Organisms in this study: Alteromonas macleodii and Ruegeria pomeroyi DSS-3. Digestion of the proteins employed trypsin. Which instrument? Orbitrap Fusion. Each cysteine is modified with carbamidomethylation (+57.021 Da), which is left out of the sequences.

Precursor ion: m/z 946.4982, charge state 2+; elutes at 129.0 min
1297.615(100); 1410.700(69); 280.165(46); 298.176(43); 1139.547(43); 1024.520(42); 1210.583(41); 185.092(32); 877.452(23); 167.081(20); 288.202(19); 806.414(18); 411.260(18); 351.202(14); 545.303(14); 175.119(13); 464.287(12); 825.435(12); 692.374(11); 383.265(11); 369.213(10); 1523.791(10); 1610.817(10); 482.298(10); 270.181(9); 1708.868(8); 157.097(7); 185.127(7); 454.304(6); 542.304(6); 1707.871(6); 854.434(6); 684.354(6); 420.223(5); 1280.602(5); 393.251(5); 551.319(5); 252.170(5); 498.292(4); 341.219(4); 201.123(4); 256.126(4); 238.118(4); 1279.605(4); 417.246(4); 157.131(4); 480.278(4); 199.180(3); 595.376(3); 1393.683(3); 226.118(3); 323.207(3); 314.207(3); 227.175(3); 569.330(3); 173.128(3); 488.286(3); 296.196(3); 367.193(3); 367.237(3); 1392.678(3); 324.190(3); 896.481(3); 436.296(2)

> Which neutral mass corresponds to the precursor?
Taking the proton mass 1.00728 off the m/z and then multiplying by 2 gives 1890.982 Da.

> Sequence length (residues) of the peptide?
It has 18 residues.

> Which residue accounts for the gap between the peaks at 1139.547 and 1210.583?
For a gap of 71.036, the match is alanine (A), with residue mass 71.037.

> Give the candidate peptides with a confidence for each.
1) IAPSILSADFANFGAEIR (0.99)

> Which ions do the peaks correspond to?
157.097 [int PS-CO] | 157.131 [a2] | 167.081 [int PS-H2O] | 173.128 [int SI-CO] | 175.119 [y1] | 185.092 [int PS] | 185.127 [b2] | 199.180 [int IL-CO] | 201.123 [int SI] | 227.175 [int IL] | 280.165 [int PSI-H2O] | 288.202 [y2] | 296.196 [int SIL-H2O] | 298.176 [int PSI] | 314.207 [int SIL] | 341.219 [a4] | 351.202 [b4-H2O] | 369.213 [b4] | 411.260 [int PSIL] | 417.246 [y3] | 454.304 [a5] | 464.287 [b5-H2O] | 482.298 [b5] | 488.286 [y4] | 498.292 [int PSILS] | 545.303 [y5] | 569.330 [int PSILSA] | 595.376 [b6] | 692.374 [y6] | 806.414 [y7] | 854.434 [y16²⁺] | 877.452 [y8] | 1024.520 [y9] | 1139.547 [y10] | 1210.583 [y11] | 1279.605 [y12-H2O] | 1280.602 [y12-H2O+i] | 1297.615 [y12] | 1392.678 [y13-H2O] | 1393.683 [y13-NH3] | 1410.700 [y13] | 1523.791 [y14] | 1610.817 [y15] | 1707.871 [y16] | 1708.868 [y16+i]

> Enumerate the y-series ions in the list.
y1, y2, y3, y4, y5, y6, y7, y8, y9, y10, y11, y12, y13, y14, y15 and y16.

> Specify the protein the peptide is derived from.
Ribulose-phosphate 3-epimerase (rpe, Q5LVC3, Ruegeria pomeroyi), residues 9 to 26.

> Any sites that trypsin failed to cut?
None present.